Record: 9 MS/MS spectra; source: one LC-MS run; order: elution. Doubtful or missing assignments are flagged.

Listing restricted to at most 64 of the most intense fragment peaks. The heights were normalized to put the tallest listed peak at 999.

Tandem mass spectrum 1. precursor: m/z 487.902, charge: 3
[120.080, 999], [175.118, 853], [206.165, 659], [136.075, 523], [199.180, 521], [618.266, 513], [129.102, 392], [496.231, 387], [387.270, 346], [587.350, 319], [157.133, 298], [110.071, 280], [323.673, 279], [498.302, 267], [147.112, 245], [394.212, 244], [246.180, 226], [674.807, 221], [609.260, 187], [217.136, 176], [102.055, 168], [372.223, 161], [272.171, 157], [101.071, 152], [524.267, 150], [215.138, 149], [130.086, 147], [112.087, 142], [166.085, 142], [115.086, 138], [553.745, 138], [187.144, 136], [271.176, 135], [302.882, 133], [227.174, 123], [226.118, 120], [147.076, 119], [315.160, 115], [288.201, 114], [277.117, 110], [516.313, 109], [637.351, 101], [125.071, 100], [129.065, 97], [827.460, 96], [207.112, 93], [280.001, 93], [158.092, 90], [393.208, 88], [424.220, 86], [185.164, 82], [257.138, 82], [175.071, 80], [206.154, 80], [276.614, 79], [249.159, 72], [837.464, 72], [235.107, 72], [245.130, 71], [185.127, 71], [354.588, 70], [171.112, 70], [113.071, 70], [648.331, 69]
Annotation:
- y1 +R, 175.118
- y2 +P, 272.171
- y4(2+) +W(diox)R, 323.673
- y7(2+) +TED, 496.231
- y8(2+) +D, 553.745
- y9(2+) +E, 618.266
- y10(2+) +I, 674.807
- b2 +LI, 227.174
- y1-NH3, 158.092
- y4-NH3(2+), 315.160
- y9-H2O(2+), 609.260
- a2, 199.180
- Imm-E, 102.055
- Imm-R-NH3, 112.087
Match: LIEDTEDW(diox)RPR
Confidence in the match: very likely, 85%
Modified residues: dioxidation on W8 | Formula: C62H96N18O23 | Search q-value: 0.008 | Source protein: PDZ and LIM domain protein 5 (Pdlim5, Q8CI51) | Species: Mus musculus | Neutral mass: 1460.684 Da | Order not fixed by the main ion series: T5-D7, W8-R9

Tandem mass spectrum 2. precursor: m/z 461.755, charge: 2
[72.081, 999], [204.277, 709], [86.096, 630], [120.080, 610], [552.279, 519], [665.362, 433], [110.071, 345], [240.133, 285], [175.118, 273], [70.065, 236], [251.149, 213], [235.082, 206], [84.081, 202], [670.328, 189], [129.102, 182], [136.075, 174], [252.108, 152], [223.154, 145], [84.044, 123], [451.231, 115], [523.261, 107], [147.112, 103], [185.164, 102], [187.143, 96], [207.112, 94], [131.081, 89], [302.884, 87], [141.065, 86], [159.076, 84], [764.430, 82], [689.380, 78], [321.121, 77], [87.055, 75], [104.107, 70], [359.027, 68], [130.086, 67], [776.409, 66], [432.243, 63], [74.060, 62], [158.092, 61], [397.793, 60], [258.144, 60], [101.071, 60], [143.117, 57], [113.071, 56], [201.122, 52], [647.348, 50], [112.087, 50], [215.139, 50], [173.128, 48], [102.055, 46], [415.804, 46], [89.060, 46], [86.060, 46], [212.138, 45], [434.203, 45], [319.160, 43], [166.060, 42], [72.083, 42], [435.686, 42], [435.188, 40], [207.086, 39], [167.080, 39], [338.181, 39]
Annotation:
- y1 +R, 175.118
- y3 +LM(diox), 451.231
- y4 +T, 552.279
- y5 +L, 665.362
- y6 +V, 764.430
- b2 +GT, 159.076
- b3 +V, 258.144
- y1-NH3, 158.092
- y2-NH3, 321.121
- y3-NH3, 434.203
- y5-H2O, 647.348
- b2-H2O, 141.065
- b3-H2O, 240.133
- a2, 131.081
- TV-CO internal, 173.128
- LT-CO internal, 187.143
- TV internal, 201.122
- LT internal, 215.139
- Imm-V, 72.081
- Imm-T, 74.060
- Imm-L/I, 86.096
- Imm-R-NH3, 112.087
Match: GTVLTLM(diox)R
Confidence in the match: very likely, 90%
Modified residues: dioxidation on M7 | Formula: C38H71N11O13S | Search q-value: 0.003 | Source protein: Mitochondrial carnitine/acylcarnitine carrier protein (Slc25a20, Q9Z2Z6) | Species: Mus musculus | Neutral mass: 921.495 Da | Order not fixed by the main ion series: G1-T2, L6-M7

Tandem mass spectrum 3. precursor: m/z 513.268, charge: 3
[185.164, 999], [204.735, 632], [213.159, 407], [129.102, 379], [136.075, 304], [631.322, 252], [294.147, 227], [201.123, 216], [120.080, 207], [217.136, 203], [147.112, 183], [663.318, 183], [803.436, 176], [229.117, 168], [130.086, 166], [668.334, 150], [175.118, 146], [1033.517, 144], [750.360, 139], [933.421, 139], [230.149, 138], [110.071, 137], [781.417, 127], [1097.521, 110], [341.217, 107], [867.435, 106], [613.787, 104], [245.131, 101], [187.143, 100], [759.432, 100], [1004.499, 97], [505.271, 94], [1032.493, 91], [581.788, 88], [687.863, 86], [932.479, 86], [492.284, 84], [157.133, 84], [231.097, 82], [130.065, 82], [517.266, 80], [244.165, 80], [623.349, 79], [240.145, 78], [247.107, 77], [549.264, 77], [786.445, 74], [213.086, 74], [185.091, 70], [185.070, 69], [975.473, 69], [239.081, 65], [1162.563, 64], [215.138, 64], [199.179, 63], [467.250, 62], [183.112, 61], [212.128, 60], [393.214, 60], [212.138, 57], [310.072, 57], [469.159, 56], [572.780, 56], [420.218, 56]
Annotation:
- y1 +K, 147.112
- y2 +M(ox), 294.147
- y3 +V, 393.214
- y11, 1097.521
- y11(2+), 549.264
- y12(2+) +E, 613.787
- y13(2+) +V, 663.318
- b2 +VL, 213.159
- b7, 750.360
- b10 +PAG, 975.473
- y1-H2O, 129.102
- y1-NH3, 130.086
- y2-CH4SO, 230.149
- y10-CH4SO, 932.479
- y11-CH4SO, 1033.517
- y11-CH4SO(2+), 517.266
- y12-CH4SO, 1162.563
- y12-CH4SO(2+), 581.788
- y13-CH4SO(2+), 631.322
- a2, 185.164
Match: VLVETEGPAGVAVM(ox)K plus a sodium ion in place of a proton (+21.982 Da), site not determined
Confidence in the match: very likely, 90%
Source protein: Enoyl-CoA delta isomerase 1, mitochondrial (Eci1, P42125) | Species: Mus musculus | Neutral mass: 1536.782 Da

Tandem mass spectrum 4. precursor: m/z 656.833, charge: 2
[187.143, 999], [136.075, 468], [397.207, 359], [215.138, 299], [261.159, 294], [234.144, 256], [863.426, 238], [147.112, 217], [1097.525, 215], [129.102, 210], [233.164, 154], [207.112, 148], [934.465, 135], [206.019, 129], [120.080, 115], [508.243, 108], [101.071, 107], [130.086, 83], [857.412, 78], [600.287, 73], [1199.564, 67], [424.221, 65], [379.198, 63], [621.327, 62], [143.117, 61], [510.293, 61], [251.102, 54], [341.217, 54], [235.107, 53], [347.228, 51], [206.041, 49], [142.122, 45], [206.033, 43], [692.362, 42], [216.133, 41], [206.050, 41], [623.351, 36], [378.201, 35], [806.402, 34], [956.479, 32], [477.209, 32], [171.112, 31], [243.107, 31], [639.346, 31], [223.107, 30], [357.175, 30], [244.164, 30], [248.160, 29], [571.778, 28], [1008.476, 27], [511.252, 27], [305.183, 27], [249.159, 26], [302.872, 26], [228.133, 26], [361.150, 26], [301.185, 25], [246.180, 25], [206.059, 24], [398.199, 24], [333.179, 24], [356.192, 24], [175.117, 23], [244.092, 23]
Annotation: nothing assigned
Match: unknown
Neutral mass: 1311.651 Da

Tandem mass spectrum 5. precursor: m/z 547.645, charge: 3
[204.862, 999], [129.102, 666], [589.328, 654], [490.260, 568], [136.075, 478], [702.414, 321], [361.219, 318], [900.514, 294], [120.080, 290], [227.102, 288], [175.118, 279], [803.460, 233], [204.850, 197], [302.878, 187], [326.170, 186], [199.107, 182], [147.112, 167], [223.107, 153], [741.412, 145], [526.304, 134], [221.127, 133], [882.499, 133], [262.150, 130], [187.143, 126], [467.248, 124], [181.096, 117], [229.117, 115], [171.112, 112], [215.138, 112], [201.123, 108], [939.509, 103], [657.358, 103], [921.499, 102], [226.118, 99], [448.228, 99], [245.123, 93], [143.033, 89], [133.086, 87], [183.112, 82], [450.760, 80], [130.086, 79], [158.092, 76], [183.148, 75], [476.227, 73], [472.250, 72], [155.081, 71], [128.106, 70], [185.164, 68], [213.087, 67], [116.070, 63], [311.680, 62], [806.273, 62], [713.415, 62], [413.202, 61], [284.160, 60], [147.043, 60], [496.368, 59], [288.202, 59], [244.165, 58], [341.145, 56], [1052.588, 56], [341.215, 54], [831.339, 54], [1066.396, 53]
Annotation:
- y1 +R, 175.118
- y2 +S, 262.150
- y3 +V, 361.219
- y4 +E, 490.260
- y5 +V, 589.328
- y6 +L, 702.414
- y7 +T, 803.460
- y8 +P, 900.514
- y8(2+), 450.760
- b7, 741.412
- b9 +PT, 939.509
- b10 +L, 1052.588
- y1-NH3, 158.092
- y2-NH3, 245.123
- y4-H2O, 472.250
- y8-H2O, 882.499
- b6-H2O(2+), 311.680
- b9-H2O, 921.499
- a7, 713.415
- VPQ(deam) internal, 326.170
- PQ(deam)VS internal, 413.202
Match: KVPQ(deam)VSTPTLVEVSR
Confidence in the match: very likely, 90%
Modified residues: deamidation on Q4 | Formula: C72H125N19O24 | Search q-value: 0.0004 | Neutral mass: 1639.913 Da | Order not fixed by the main ion series: K1-T7

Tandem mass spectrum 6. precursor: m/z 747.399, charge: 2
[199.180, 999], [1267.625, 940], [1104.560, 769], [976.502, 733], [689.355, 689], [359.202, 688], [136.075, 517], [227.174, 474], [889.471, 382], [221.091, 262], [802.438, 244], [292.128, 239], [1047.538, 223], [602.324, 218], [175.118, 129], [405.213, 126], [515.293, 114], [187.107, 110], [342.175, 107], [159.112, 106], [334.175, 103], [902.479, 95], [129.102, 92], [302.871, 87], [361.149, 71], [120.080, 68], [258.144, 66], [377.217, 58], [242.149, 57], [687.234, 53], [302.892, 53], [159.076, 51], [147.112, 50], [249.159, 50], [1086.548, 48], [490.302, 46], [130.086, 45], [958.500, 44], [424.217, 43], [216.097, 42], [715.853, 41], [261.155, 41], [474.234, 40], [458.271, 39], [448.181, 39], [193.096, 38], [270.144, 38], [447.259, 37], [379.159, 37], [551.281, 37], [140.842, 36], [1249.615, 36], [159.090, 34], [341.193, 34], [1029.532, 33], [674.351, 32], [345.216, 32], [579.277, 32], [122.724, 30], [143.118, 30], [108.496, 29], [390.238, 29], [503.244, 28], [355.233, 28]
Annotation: nothing assigned
Match: no confident match
Neutral mass: 1492.783 Da

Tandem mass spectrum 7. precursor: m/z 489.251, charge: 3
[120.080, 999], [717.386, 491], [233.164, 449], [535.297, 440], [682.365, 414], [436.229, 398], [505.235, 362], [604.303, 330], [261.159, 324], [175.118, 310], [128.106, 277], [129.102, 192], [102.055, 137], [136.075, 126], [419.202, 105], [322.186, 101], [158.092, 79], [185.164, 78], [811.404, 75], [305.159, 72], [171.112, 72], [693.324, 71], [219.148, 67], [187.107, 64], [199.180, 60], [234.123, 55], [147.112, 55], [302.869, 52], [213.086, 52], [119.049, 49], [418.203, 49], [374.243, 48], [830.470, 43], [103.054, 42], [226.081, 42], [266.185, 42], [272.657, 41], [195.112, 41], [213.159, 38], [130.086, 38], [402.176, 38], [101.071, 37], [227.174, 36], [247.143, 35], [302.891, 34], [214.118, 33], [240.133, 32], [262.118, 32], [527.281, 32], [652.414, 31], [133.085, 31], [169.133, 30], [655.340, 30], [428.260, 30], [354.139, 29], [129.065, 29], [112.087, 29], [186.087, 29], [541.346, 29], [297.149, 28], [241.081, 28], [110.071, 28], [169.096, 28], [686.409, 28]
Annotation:
- y1 +R, 175.118
- y2 +F, 322.186
- y3 +N, 436.229
- y4 +V, 535.297
- y5 +F, 682.365
- y6 +E, 811.404
- b4, 527.281
- b5 +Q, 655.340
- y1-NH3, 158.092
- y2-NH3, 305.159
- y3-NH3, 419.202
- b2-H2O, 266.185
- a1, 128.106
- VN internal, 214.118
- FV-CO internal, 219.148
- NF-CO internal, 234.123
- FV internal, 247.143
- NF internal, 262.118
- Imm-Q, 101.071
- Imm-E, 102.055
- Imm-R-NH3, 112.087
- Imm-F, 120.080
Match: (ac)-LKENQEFVNFR
Confidence in the match: likely, 80%
Close rivals: LK(ac)ENQEFVNFR [long shot, 5%]
Localization is not certain.
Source protein: Protein NipSnap homolog 2 (Nipsnap2, O55126) | Species: Mus musculus | Neutral mass: 1464.731 Da

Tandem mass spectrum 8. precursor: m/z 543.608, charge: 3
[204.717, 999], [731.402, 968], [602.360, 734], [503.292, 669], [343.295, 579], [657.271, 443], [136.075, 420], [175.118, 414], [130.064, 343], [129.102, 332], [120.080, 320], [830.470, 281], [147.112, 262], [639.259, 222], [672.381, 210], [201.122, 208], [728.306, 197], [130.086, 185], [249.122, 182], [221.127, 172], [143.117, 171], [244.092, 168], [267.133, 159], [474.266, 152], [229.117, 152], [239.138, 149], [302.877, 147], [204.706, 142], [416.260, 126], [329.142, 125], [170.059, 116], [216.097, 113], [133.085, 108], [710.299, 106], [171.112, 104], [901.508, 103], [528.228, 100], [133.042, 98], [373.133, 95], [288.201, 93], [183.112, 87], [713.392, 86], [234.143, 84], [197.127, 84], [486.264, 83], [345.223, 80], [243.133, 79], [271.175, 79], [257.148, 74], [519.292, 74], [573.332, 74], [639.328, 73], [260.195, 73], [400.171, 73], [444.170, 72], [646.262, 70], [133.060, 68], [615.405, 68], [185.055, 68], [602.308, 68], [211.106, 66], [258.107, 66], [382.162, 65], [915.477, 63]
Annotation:
- y1 +R, 175.118
- y2 +L, 288.201
- y3 +Q, 416.260
- y4 +S, 503.292
- y5 +V, 602.360
- y6 +E, 731.402
- y7 +V, 830.470
- y8 +A, 901.508
- b3 +(ac)-EID, 400.171
- b4 +Q, 528.228
- b5 +E, 657.271
- b6 +A, 728.306
- y2-NH3, 271.175
- y4-NH3, 486.264
- y6-H2O, 713.392
- b2-H2O, 267.133
- b3-H2O, 382.162
- b5-H2O, 639.259
- b6-H2O, 710.299
- a2, 257.148
- AV-CO internal, 143.117
- AV internal, 171.112
- ID-CO internal, 201.122
- SQ internal, 216.097
- ID internal, 229.117
- DQ internal, 244.092
- QE internal, 258.107
- QEA internal, 329.142
- DQE internal, 373.133
- DQEA internal, 444.170
Match: (ac)-EIDQEAAVEVSQLR
Confidence in the match: likely, 80%
Neutral mass: 1627.802 Da

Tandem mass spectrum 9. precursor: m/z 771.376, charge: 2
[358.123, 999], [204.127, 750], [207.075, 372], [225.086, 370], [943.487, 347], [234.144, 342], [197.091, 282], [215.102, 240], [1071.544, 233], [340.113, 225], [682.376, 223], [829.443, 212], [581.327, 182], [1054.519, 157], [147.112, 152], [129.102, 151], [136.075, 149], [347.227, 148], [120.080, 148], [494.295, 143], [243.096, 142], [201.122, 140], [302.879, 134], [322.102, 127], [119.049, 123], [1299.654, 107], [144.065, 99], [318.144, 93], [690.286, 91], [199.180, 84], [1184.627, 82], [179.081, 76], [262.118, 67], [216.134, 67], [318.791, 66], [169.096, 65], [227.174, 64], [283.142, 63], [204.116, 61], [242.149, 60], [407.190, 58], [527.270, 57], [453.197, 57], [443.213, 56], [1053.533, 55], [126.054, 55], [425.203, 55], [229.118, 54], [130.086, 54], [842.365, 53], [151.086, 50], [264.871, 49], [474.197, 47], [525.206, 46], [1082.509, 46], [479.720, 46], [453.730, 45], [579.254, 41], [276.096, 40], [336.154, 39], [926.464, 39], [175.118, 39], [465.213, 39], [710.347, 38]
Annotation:
- y1 +K, 147.112
- y2 +S, 234.144
- y3 +I, 347.227
- y4 +F, 494.295
- y5 +S, 581.327
- y6 +T, 682.376
- y7 +F, 829.443
- y8 +N, 943.487
- y9 +Q, 1071.544
- y10 +I, 1184.627
- y11 +D, 1299.654
- b2 +(ac)-EA, 243.096
- b3 +D, 358.123
- y1-H2O, 129.102
- y1-NH3, 130.086
- y2-H2O, 216.134
- y8-NH3, 926.464
- y9-H2O, 1053.533
- y9-NH3, 1054.519
- y9-H2O(2+), 527.270
- b2-H2O, 225.086
- b3-H2O, 340.113
- b4-H2O, 453.197
- b7-H2O, 842.365
- a1, 144.065
- a2, 215.102
- IS internal, 201.122
- DI internal, 229.118
- IQ internal, 242.149
- NF internal, 262.118
- FTS-H2O internal, 318.144
- FTS internal, 336.154
- Imm-F, 120.080
Match: (ac)-EADIQNFTSFISK
Confidence in the match: toss-up, 60%
Neutral mass: 1540.737 Da

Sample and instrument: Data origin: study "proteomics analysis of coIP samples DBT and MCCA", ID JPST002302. The specimen is from Mus musculus. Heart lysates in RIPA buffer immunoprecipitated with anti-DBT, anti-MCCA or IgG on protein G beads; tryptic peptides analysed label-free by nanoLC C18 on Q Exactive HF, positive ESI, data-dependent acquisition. The sample: genotype: wild type; treatment: anti-DBT antibody pull-down. Protein cleavage by trypsin. The spectra were recorded with HCD fragmentation.